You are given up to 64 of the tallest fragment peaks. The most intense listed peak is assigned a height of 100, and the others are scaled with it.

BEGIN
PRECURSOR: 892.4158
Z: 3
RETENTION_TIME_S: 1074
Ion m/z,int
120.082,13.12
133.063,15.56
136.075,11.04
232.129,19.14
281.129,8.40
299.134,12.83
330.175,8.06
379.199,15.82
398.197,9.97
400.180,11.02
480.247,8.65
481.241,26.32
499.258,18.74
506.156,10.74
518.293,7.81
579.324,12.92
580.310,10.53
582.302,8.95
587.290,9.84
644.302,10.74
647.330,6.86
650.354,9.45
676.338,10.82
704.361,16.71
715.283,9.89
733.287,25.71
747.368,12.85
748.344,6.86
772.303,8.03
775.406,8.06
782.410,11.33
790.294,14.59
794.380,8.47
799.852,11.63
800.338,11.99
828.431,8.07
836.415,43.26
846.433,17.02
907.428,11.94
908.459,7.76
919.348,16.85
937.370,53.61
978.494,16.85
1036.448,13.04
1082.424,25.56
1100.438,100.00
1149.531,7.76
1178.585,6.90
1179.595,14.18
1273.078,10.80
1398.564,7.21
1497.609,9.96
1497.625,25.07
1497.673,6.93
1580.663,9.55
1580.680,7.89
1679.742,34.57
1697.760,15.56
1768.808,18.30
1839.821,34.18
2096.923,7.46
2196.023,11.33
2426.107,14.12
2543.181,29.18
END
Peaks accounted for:
y1 +N 133.063
y2 +V 232.129
y3 +F 379.199
y4 +T 480.247
y5 +V 579.324
y6 +A 650.354
y8 +GE 836.415
y10 +AA 978.494
y12 +TV 1178.585
b5 506.156
b8 +GGL 733.287
b9 +G 790.294
b10 +F 937.370
b11 +Y 1100.438
b14 +PSN 1398.564
b15 +V 1497.625
b17 +TV 1697.760
b18 +A 1768.808
b19 +A 1839.821
b22 +GEA 2096.923
b23 +V 2196.023
b26 +TFV 2543.181
b8-H2O 715.283
b9-H2O 772.303
b10-H2O 919.348
b11-H2O 1082.424
b16-H2O 1580.663
b17-H2O 1679.742
b25-H2O 2426.107
PSN internal 299.134
F immonium 120.082
Y immonium 136.075
Putative IDs:
- M[Oxidation]GADDGGLGFYPSNVTVAAGEAVTFVN [near certain, 99%]
Calculated mass: 2674.2221 Da | Mass error: +1.3 ppm | Matched intensity: 65% | Backbone bonds with an ion: 16 of 26 | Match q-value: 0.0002

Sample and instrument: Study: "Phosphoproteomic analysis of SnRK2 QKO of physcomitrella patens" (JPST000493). Sample details: organism: Physcomitrella patens. Protein cleavage by trypsin. Measurements were performed with TripleTOF 5600 as the instrument.